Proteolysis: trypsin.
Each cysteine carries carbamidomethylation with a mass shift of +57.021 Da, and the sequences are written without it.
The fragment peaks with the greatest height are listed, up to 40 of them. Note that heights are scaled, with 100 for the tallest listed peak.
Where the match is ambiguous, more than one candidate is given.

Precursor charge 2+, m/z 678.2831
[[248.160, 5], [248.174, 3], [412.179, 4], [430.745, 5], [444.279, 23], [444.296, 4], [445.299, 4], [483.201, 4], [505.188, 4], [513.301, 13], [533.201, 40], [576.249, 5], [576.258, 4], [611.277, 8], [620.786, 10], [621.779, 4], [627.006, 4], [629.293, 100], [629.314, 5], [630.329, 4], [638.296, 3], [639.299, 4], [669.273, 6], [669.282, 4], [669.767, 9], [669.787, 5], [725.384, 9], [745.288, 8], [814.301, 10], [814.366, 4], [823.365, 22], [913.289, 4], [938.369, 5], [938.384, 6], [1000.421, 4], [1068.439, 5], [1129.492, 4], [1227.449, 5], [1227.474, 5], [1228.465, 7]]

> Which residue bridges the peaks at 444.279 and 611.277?
The match is serine (S) with phosphorylation: gap 166.998, residue mass 166.998.

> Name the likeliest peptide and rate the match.
KCEDPDS[Phospho]PVTK [0.99]

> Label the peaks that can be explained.
248.16 -> y2+, 412.18 -> y7++, 444.28 -> y4+, 513.30 -> y5-H3PO4+, 533.20 -> b4+, 611.28 -> y5+, 629.29 -> precursor-H3PO4++, 669.27 -> precursor-H2O++, 669.77 -> precursor-NH3++, 725.38 -> y7-H3PO4+, 745.29 -> b6+, 814.30 -> b7-H3PO4+, 823.37 -> y7+, 938.38 -> y8+, 1129.49 -> y10-H3PO4+, 1227.45 -> y10+

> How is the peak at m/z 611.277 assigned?
It is y5+ at m/z 611.277: the last 5 residues (SPVTK), charge 1+.

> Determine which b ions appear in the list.
b4 and b6.

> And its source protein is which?
tRNA-specific adenosine deaminase 1 (ADAT1, Q9BUB4), residues 185 to 195.

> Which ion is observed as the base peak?
The annotation at m/z 629.293 is precursor-H3PO4++, which stands for the whole peptide after loss of phosphoric acid.